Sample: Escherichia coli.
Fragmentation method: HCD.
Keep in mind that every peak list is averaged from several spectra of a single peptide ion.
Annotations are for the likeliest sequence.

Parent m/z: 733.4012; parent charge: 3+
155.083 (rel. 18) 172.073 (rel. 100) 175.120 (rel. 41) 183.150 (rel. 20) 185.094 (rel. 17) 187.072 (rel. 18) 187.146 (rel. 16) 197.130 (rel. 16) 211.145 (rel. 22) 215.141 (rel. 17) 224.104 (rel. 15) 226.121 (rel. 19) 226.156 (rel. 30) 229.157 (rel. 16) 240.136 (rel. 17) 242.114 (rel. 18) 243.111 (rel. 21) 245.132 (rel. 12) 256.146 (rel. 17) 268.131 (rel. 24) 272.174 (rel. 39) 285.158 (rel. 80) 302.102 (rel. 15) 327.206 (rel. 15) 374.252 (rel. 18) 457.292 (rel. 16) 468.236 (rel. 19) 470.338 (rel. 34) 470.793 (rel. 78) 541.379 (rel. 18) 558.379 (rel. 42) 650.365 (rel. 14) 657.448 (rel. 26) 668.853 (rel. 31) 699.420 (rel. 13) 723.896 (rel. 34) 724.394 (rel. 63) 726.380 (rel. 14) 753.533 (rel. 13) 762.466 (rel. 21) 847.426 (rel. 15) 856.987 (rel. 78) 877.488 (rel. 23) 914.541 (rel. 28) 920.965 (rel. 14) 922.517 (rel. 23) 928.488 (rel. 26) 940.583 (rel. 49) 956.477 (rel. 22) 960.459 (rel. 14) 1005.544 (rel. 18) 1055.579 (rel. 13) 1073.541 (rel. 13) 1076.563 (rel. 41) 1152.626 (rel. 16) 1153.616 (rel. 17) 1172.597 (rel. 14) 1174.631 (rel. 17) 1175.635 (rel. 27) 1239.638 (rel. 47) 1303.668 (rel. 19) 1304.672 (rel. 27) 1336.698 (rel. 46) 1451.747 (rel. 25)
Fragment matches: 187.146 -> y3++ | 470.338 -> y4 | 541.379 -> y5 | 753.533 -> y7 | 856.987 -> y16++ | 922.517 -> y17++ | 155.083 -> b2 | 242.114 -> b3 | 224.104 -> b3-H2O | 468.236 -> b5-H2O
Top candidate: GPSIMPGGQKEAYELVAPILK, probability 0.90
Calculated mass: 2197.1817 Da
Backbone bonds with an ion: 8 of 20
Order not shown by the fragments: G1-P2, P6-E14, L15-V16, I19-K21